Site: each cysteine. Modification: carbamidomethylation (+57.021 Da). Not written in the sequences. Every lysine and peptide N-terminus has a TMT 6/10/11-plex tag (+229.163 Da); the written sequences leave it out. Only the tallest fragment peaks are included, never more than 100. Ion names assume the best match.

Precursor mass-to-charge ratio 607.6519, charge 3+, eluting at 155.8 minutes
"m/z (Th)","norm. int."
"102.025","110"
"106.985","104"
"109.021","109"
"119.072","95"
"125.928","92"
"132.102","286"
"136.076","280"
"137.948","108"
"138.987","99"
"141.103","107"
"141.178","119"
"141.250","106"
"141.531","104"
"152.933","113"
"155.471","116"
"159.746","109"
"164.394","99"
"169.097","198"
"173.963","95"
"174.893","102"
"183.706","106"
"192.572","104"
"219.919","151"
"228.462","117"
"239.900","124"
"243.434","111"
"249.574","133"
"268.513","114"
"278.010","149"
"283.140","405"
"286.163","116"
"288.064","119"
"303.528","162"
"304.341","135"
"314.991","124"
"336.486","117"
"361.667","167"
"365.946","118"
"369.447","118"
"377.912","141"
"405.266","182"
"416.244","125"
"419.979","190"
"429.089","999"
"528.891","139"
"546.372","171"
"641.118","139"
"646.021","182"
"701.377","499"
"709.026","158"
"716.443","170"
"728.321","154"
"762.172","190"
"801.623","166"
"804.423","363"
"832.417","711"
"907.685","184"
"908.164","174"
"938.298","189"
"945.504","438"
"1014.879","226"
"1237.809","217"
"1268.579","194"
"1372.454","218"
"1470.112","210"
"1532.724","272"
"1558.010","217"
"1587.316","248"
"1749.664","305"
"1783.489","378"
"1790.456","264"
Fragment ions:
132.102,y1
701.377,b5
832.417,b6
945.504,b7
804.423,a6
136.076,immonium Y
Match: TGQQGMLPANYVEAI [90%]
Modifications: only the fixed ones; Precursor mass error: -0.1 ppm; Bonds covered: 4 of 14; Neutral mass: 1819.934 Da; Residues the ladder does not order: T1-G5, P8-A14

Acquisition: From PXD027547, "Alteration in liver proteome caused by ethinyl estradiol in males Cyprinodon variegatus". In terms of species, the sample is from Cyprinodon variegatus. Digestion protease: trypsin. These spectra were measured on LTQ Orbitrap Elite.